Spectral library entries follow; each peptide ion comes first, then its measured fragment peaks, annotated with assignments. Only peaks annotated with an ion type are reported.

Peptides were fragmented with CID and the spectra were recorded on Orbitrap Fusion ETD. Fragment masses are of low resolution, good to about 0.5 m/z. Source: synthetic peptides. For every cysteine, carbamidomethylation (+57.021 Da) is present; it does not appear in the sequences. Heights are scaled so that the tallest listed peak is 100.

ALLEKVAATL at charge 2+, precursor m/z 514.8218
185.12 9.9 b2
233.11 10.4 y2
298.13 5.2 b3
304.16 19.2 y3
422.88 22.1 y8 2+
427.20 6.3 b4
449.34 10.6 b9 2+
474.36 5.2 y5
505.91 100.0 precursor-H2O 2+
602.33 7.2 y6
654.40 6.1 b6
725.46 40.0 b7
726.40 9.6 b7 isotope
731.45 16.7 y7
796.48 19.5 b8
844.50 34.3 y8
845.43 9.4 y8 isotope
897.50 13.2 b9
Confidence: 99%

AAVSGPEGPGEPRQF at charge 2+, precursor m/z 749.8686
547.33 100.0 y4
548.32 11.6 y4 isotope
557.39 13.5 y10 2+
594.29 8.3 b7-H2O
603.34 9.0 b13 2+
612.28 14.0 b7
629.40 36.7 y12 2+
667.45 17.2 b14 2+
679.00 23.8 y13 2+
740.71 52.4 precursor-H2O 2+
830.46 21.6 y7
887.37 29.4 y8
934.40 14.8 b11-H2O
952.40 70.3 b11
953.39 12.4 b11 isotope
1113.48 20.0 y10
1170.53 16.1 y11
1257.55 12.1 y12
Confidence: 99%

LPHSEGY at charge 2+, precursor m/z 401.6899
136.04 24.7 imm. Y
165.03 24.7 y1-NH3
182.10 73.1 y1
193.10 19.0 b2-H2O
239.07 55.2 y2
345.10 8.2 y6 2+
348.17 20.4 b3
350.18 6.5 y3-H2O
392.63 98.4 precursor-H2O 2+
435.26 7.2 b4
455.11 8.9 y4
546.25 17.6 b5-H2O
564.26 55.9 b5
565.29 8.5 b5 isotope
592.22 8.0 y5
603.29 19.7 b6-H2O
621.31 100.0 b6
622.28 16.4 b6 isotope
671.28 24.1 y6-H2O
672.25 5.0 y6-H2O isotope
689.27 70.0 y6
690.28 12.6 y6 isotope
Confidence: 99%